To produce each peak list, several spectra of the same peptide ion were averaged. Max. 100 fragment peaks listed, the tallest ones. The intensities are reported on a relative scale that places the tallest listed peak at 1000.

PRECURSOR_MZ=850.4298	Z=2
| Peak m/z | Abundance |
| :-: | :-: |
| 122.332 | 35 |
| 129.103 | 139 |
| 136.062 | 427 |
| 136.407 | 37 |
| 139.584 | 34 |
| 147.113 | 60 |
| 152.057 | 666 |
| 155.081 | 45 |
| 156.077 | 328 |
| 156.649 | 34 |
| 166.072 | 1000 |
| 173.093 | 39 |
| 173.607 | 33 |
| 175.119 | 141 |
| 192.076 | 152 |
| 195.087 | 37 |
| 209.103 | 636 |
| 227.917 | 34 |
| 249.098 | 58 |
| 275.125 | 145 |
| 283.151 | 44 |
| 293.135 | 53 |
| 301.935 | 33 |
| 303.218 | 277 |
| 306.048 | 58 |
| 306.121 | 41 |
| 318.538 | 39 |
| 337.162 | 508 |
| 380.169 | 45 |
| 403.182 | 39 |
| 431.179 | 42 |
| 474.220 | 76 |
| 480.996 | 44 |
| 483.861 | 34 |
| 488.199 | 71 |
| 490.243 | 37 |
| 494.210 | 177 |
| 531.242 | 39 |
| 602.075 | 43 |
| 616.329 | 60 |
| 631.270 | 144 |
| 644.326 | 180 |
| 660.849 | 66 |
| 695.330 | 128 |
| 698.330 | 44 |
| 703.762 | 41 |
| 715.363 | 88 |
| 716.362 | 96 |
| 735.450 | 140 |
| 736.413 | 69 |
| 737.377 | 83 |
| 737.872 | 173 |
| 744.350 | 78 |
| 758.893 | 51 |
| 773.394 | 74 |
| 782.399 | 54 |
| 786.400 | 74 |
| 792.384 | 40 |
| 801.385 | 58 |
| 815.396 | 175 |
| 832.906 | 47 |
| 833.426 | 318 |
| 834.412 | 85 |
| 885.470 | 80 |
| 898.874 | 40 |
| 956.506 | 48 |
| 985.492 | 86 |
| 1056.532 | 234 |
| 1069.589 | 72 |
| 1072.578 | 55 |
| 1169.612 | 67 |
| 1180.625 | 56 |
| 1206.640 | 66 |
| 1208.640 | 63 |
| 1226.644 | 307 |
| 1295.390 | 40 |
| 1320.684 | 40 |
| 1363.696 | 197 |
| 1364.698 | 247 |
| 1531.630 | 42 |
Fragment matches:
  156.077 y1
  293.135 y2
  380.169 y3
  494.210 y4
  631.270 y5
  744.350 y6
  815.396 y7
  985.492 y9
  1056.532 y10
  1169.612 y11
  1226.644 y12
  1363.696 y13
  209.103 b2
  337.162 b3
  474.220 b4
  531.242 b5
  644.326 b6
  715.363 b7
  786.400 b8
  885.470 b9
  956.506 b10
  1069.589 b11
  1206.640 b12
  1320.684 b13
  660.849 b13++
  275.125 y2-H2O
  737.377 y14-H2O++
  737.872 y14-NH3++
  698.330 b7-NH3
  616.329 a6
  195.087 internal-HG
  403.182 internal-HQH
  1364.698 y13 M+1
First choice: AHQHGIAAVALHNSHH
Conf.: 99%
Alternatives: none
Elemental formula: C73H110N28O20 | Explained intensity: 47% | Bond coverage: 14 of 15 | From protein: Hydroxycarboxylate dehydrogenase B (hcxB, P30178) | Protein's organism: Escherichia coli | Order taken from the database: A1-H2

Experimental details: Origin (species): Escherichia coli. Which fragmentation method? HCD.